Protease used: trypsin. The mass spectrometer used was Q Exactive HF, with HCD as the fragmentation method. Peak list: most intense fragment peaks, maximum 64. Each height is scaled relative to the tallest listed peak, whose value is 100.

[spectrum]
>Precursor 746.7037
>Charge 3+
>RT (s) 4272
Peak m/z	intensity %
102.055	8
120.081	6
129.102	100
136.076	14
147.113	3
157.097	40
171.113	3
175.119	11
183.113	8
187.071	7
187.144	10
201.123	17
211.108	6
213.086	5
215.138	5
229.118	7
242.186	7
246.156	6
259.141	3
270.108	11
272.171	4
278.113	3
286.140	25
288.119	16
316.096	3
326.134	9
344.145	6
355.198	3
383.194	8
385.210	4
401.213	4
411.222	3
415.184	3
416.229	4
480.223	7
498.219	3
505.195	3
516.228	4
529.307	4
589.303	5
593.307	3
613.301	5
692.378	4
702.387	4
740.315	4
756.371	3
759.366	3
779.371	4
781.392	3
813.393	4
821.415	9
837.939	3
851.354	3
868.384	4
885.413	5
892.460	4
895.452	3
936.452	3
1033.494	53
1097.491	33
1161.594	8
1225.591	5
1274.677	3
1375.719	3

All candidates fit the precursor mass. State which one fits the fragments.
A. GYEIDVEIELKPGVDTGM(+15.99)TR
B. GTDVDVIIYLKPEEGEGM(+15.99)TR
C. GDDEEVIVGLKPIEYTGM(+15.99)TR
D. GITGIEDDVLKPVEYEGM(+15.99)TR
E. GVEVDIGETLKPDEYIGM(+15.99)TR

Option E. In terms of matched b and y ions, the counts are 3 for A, 2 for B, 2 for C, 6 for D and 12 for E.

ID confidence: almost certain
Explained peaks: 175.119 -> y1; 480.223 -> y4; 593.307 -> y5; 756.371 -> y6; 885.413 -> y7; 1097.491 -> y9; 1225.591 -> y10; 613.301 -> y10(2+); 813.393 -> y14(2+); 157.097 -> b2; 286.140 -> b3; 385.210 -> b4; 259.141 -> y2-17; 529.307 -> y5-64; 821.415 -> y7-64; 868.384 -> y7-17; 1033.494 -> y9-64; 1161.594 -> y10-64; 1274.677 -> y11-64; 1375.719 -> y12-64; 781.392 -> y14-64(2+); 129.102 -> a2; 171.113 -> int. IG; 187.071 -> int. GE; 187.144 -> int. TL-28; 201.123 -> int. VE-28; 211.108 -> int. VE-18; 213.086 -> int. PD; 215.138 -> int. TL; 229.118 -> int. VE; 242.186 -> int. LK; 270.108 -> int. GET-18; 288.119 -> int. GET; 326.134 -> int. EVD-18; 344.145 -> int. EVD; 415.184 -> int. DIGE; 505.195 -> int. PDEY; 102.055 -> E immonium; 136.076 -> Y immonium